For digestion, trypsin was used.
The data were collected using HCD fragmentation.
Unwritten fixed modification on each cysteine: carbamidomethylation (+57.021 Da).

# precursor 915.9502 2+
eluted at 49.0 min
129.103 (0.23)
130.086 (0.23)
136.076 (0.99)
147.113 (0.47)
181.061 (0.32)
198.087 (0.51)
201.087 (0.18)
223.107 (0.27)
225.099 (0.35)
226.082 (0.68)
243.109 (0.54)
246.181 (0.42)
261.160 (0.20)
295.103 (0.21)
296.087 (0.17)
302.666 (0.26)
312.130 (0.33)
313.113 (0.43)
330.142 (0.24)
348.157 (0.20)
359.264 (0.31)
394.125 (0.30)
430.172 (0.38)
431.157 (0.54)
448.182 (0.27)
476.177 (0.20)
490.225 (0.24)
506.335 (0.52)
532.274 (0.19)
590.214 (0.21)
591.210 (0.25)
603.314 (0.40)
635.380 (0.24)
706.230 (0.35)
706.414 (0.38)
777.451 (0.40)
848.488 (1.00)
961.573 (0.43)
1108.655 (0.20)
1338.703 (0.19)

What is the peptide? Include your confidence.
{"QNSYDDFIAAAEFLVK": "confident"}

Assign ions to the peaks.
848.488 y8 | 136.076 imm Y | 226.082 b2-NH3 | 243.109 b2 | 506.335 y4 | 147.113 y1 | 313.113 b3-NH3 | 961.573 y9 | 246.181 y2 | 777.451 y7 | 706.414 y6 | 225.099 b2-H2O | 706.230 b6-NH3 | 312.130 b3-H2O | 359.264 y3 | 394.125 internal-YDD | 591.210 b5-NH3 | 330.142 b3 | 635.380 y5 | 129.103 y1-H2O | 130.086 y1-NH3 | 261.160 internal-FI | 476.177 b4-NH3 | 348.157 internal-AEF | 1338.703 y12 | 201.087 internal-AE

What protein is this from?
Prolyl endopeptidase (A0A068YA74), residues 523 to 538.

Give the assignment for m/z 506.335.
At m/z 506.335 the ion is y4, which denotes the last 4 residues (FLVK), charge 1+.